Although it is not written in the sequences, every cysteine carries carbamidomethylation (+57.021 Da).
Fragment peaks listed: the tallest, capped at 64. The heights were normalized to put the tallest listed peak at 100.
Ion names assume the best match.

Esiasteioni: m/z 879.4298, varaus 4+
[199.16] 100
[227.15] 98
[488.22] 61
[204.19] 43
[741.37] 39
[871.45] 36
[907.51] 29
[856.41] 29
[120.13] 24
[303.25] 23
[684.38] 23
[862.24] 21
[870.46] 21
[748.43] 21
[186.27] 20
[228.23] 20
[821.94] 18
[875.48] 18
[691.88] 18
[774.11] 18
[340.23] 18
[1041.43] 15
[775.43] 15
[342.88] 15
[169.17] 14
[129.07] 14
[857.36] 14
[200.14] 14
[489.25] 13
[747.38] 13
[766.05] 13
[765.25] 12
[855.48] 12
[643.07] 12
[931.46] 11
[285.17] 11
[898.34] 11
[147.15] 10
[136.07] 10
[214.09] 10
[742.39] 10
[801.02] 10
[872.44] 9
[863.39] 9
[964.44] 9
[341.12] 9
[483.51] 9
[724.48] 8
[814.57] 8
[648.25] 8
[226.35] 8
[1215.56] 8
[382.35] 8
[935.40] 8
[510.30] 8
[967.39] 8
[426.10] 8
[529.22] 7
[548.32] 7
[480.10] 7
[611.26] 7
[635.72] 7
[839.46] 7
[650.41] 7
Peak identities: y1 +K (147.15); y2 +G (204.19); y3 +V (303.25); y5 +GQ (488.22); y7 +PV (684.38); y7++ (342.88); y8 +G (741.37); y9 +N[Deamidated] (856.41); y13 (1215.56); b2 +LI (227.15); b3 +L (340.23); b17++ (935.40); y1-H2O (129.07); y3-H2O (285.17); y9-NH3 (839.46); y10-NH3 (967.39); a2 (199.16); y11 or b19++ (1041.43); imm. F (120.13); imm. Y (136.07); y5 isotope (489.25); y8 isotope (742.39); y9 isotope (857.36)
Plausible peptides: {"LILPDQGLHVDGGQYDM[Oxidation]VNAFSSGQN[Deamidated]GPVGQVGK": 0.85}
Formula: C152H236N42O52S; Calculated mass: 3513.6834 Da; Error: +1.9 ppm; Intensity explained: 53%; Bond coverage: 11 of 33; Protein match: Putative virion structural protein 24 (SPN3US_0255, G5DEZ8); Order not fixed by the main ion series: P4-M17, V18-F21, S22-Q25, P28-V29, G30-Q31

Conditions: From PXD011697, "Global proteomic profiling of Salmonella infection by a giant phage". This sample is of Salmonella phage SPN3US origin. Sample details: material: cells; medium: M9CA medium with glucose. Digestion was done with trypsin. MS/MS acquired on Orbitrap Fusion Lumos. Fragments were measured at unit resolution, so match them within 0.5 m/z.